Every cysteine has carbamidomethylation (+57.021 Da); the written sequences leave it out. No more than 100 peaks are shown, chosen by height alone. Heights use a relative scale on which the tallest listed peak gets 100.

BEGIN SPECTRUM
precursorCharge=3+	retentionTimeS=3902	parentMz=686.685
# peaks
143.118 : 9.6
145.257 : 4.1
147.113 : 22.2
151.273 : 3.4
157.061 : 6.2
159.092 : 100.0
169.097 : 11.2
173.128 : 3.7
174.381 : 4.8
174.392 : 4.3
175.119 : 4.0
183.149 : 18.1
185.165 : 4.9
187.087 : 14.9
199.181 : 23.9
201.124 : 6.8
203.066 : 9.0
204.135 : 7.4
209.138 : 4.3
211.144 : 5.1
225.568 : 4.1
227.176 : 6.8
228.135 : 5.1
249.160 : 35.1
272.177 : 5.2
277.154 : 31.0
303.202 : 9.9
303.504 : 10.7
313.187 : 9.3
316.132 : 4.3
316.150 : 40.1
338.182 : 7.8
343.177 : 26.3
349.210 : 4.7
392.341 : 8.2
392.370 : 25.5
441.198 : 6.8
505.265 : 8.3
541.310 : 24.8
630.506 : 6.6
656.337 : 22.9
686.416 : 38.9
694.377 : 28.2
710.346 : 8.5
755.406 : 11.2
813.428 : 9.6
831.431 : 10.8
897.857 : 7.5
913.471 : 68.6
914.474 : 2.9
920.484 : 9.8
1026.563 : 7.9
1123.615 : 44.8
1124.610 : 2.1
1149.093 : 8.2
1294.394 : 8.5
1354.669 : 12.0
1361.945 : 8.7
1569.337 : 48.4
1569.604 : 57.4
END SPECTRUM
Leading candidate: SDIYLLDDPLSAVDTHVGK - 99%
Formula: C91H144N22O32
Monoisotopic mass: 2057.0317 Da
Explained intensity: 31%
Organism: Schistosoma mansoni
Observed mass: 2057.033 Da
Labelled peaks:
147.113: y1
203.066: b2
204.135: y2
303.202: y3
316.150: b3
338.182: THV internal
441.198: LDDP internal
505.265: y10-NH3++
541.310: y5
656.337: y6
755.406: y7
913.471: y9
914.474: y9 13C
1026.563: y10
1123.615: y11
1124.610: y11 13C

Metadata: In terms of species, the sample is from Schistosoma mansoni. Protease for the digest: trypsin.